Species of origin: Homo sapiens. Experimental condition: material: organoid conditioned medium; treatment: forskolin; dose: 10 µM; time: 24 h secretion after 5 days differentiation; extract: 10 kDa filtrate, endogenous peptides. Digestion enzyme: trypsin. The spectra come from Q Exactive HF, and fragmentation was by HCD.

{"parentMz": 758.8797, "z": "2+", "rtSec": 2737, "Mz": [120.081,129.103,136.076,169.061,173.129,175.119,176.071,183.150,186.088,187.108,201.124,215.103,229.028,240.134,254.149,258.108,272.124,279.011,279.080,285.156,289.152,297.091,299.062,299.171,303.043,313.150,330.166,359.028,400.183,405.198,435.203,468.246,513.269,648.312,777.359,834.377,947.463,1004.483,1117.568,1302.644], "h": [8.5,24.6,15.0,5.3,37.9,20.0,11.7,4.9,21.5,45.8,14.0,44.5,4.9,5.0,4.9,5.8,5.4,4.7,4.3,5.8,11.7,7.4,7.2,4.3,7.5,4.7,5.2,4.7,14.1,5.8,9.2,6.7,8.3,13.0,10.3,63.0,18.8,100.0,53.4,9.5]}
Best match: DVGQLGLGENVMER (confident)
Elemental formula: C62H105N19O23S | Precursor mass error: +6.4 ppm | Backbone bonds with an ion: 10 of 13 | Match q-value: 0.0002 | Protein match: Regulator of chromosome condensation (RCC1, P18754) | Residues: 44-57 | Neutral mass: 1515.745 Da
Labelled peaks:
175.119,y1
186.088,int GQ
187.108,a2
215.103,b2
272.124,b3
285.156,int VGQ
299.171,int GQL
400.183,b4
435.203,y3
513.269,b5
648.312,y5
777.359,y6
834.377,y7
947.463,y8
1004.483,y9
1117.568,y10
1302.644,y12